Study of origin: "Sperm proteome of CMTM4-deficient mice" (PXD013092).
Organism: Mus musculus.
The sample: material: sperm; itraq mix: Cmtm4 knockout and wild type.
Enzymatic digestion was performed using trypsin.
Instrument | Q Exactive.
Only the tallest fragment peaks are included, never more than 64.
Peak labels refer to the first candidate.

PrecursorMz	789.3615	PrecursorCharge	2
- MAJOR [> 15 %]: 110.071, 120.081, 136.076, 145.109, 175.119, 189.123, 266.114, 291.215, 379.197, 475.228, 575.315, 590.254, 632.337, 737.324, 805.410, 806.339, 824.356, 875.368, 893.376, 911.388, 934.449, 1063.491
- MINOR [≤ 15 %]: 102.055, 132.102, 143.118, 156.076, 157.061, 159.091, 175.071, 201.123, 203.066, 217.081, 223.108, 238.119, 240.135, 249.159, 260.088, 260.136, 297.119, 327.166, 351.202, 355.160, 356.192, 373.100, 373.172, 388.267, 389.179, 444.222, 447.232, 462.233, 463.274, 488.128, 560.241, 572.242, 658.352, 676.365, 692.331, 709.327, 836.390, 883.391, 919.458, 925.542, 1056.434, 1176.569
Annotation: 132.102 [y1] | 189.123 [y2] | 260.136 [b1] | 475.228 [b3] | 590.254 [b4] | 737.324 [b5] | 824.356 [b6] | 911.388 [b7] | 373.172 [y4-18] | 572.242 [b4-18] | 806.339 [b6-18] | 893.376 [b7-18] | 1056.434 [b8-18] | 447.232 [a3] | 709.327 [a5] | 883.391 [a7] | 157.061 [internal SS-18] | 175.071 [internal SS] | 201.123 [internal LS] | 203.066 [internal SD] | 260.088 [internal SDG] | 120.081 [Imm-F] | 136.076 [Imm-Y] | 145.109 [whole tag]
Match: (itraq4)-DSQDFSSYLSDGL
Confidence in the match: 99%
Molecular formula: C65[13C]3H100N15[15N]O27
Share of listed intensity explained: 51%
Bond coverage: 8 of 12
Observed mass: 1576.708 Da